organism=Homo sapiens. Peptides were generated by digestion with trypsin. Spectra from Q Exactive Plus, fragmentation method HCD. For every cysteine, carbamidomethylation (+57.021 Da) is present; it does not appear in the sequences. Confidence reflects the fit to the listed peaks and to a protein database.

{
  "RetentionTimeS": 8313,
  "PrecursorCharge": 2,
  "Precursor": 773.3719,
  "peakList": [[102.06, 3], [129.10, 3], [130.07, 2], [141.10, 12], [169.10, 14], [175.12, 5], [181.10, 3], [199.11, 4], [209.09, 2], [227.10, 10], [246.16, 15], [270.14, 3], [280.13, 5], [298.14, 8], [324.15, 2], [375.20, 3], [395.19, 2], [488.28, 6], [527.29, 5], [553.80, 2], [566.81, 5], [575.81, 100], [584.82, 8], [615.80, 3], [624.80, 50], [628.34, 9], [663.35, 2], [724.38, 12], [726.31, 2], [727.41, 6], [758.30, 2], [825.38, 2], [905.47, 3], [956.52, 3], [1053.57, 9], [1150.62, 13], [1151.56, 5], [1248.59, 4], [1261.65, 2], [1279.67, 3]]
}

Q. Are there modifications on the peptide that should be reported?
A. Yes, as follows: phosphorylation on T10.

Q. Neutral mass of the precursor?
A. With 1.00728 as the proton mass, (m/z − 1.00728) × 2 = 1544.729 Da.

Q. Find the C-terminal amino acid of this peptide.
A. R, that is, arginine.

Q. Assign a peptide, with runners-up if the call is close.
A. APEPPTQVGT[+79.9663]LEAR
Conf.: 0.99

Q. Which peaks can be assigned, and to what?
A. imm. E at 102.06 | a2+ at 141.10 | b2+ at 169.10 | y1+ at 175.12 | int(PT-H2O) at 181.10 | int(PT) at 199.11 | int(PE-H2O) at 209.09 | int(PE) at 227.10 | y2+ at 246.16 | a3+ at 270.14 | b3-H2O+ at 280.13 | b3+ at 298.14 | int(PEP) at 324.15 | y3+ at 375.20 | b4+ at 395.19 | y4+ at 488.28 | y10-H3PO4++ at 527.29 | y11-H3PO4++ at 575.81 | y11-H2O++ at 615.80 | y11++ at 624.80 | y6-H3PO4+ at 628.34 | precursor-H3PO4++ at 724.38 | y6+ at 726.31 | y7-H3PO4+ at 727.41 | y7+ at 825.38 | y9-H3PO4+ at 956.52 | y10-H3PO4+ at 1053.57 | y11-H3PO4+ at 1150.62 | y11+ at 1248.59 | y12-H3PO4+ at 1279.67

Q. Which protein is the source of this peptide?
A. Transmembrane protein C16orf54 (C16orf54, Q6UWD8), residues 107 to 120.